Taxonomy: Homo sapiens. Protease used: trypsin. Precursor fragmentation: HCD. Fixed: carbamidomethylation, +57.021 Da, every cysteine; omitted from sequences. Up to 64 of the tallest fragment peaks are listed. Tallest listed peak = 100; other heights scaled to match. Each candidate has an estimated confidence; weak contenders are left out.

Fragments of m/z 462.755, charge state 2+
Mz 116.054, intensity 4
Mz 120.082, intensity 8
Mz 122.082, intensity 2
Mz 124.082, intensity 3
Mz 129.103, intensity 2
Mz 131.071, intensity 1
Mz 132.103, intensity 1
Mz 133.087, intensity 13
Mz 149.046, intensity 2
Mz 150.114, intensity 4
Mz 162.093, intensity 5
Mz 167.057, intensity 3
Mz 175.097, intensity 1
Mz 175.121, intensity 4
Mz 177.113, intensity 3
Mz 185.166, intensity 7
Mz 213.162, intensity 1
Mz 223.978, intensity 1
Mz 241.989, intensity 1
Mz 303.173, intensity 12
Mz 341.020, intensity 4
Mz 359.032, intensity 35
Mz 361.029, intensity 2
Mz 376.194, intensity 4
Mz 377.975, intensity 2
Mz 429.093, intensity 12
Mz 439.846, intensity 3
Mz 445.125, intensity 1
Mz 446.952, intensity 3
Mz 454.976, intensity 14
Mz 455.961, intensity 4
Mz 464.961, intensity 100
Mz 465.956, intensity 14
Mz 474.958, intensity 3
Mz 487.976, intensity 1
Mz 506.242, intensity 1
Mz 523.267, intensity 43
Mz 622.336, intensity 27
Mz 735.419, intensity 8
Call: [Acetyl]-FLVFNSR [0.99]
Chemical formula: C44H65N11O11
Share of listed intensity explained: 31%
Cleavages seen: 5 of 6
Taxon: Homo sapiens
Residues the ladder does not order: N5-S6
Fragment matches: 120.082: immonium F, 162.093: a1, 175.121: y1, 303.173: b2, 376.194: y3, 506.242: y4-NH3, 523.267: y4, 622.336: y5, 735.419: y6